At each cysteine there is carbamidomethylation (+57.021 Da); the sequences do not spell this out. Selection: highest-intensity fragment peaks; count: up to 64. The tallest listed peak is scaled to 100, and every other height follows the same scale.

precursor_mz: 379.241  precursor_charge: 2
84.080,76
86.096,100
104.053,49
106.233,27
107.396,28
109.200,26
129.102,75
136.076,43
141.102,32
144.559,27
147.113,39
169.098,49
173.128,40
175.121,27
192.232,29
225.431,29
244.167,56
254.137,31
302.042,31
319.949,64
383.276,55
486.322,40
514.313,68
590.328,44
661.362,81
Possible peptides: no reliable match
Measured neutral mass: 756.467 Da

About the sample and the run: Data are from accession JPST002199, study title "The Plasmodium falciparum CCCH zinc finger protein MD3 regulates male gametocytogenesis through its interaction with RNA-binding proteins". Sample conditions: organism: Plasmodium falciparum. Protease for the digest: trypsin. Peptide fragmentation: HCD.